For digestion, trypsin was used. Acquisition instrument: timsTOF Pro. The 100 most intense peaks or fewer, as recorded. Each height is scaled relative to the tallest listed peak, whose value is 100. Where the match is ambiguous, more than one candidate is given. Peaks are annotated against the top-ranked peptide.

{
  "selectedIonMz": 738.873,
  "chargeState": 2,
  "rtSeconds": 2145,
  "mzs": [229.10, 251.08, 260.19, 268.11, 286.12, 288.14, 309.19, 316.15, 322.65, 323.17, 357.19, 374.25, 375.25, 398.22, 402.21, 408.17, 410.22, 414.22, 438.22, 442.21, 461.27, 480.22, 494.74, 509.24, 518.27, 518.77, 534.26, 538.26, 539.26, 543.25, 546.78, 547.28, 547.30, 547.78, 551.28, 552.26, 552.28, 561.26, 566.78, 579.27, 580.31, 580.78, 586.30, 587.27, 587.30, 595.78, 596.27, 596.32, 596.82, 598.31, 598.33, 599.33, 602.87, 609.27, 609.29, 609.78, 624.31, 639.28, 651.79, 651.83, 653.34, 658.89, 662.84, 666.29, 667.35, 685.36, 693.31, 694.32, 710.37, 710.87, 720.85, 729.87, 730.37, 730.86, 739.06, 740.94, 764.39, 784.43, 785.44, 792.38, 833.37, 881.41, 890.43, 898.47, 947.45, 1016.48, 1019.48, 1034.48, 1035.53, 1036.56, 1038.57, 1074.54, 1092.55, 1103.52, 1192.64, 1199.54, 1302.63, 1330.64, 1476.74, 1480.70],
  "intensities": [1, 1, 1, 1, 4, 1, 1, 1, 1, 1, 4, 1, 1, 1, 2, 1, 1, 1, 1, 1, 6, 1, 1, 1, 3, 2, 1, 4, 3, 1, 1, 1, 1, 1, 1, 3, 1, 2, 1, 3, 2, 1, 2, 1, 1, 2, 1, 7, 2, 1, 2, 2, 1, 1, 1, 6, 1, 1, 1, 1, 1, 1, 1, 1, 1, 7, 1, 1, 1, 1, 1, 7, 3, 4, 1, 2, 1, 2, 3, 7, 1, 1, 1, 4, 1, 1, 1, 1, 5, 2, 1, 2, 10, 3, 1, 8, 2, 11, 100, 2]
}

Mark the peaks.
260.19,y2 +IK
461.27,y4 +SN
598.33,y5 +H
685.36,y6 +S
784.43,y7 +V
898.47,y8 +N
1035.53,y9 +H
518.27,y9 2+
1092.55,y10 +G
546.78,y10 2+
596.32,y11 2+ +V
710.37,y13 2+ +PM
286.12,b3 +GPM
442.21,b5 +VG
579.27,b6 +H
693.31,b7 +N
792.38,b8 +V
1016.48,b10 +SH
1103.52,b11 +S
552.26,b11 2+
609.27,b12 2+ +N
1330.64,b13 +I
580.31,y5-H2O
667.35,y6-H2O
1074.54,y10-H2O
538.26,y10-NH3 2+
561.26,b6-H2O
543.25,b11-H2O 2+
1199.54,b12-H2O
414.22,a5
551.28,a6
764.39,a8
729.87,precursor-H2O 2+
1476.74,precursor
229.10,int. PM
518.77,y9 2+ M+1
547.28,y10 2+ M+1
547.78,y10 2+ M+2
552.28,a6 M+1
596.82,y11 2+ M+1
694.32,b7 M+1
710.87,y13 2+ M+1
730.37,precursor-H2O 2+ M+1
730.86,precursor-H2O 2+ M+2

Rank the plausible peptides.
GPMVGHNVSHSNIK
Certainty: 99%
Lower-ranked matches: none

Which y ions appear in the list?
y2, y4, y5, y6, y7, y8, y9, y10, y11 and y13.

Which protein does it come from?
Large ribosomal subunit protein bL28 (rpmB, B8H0R5), residues 11 to 24.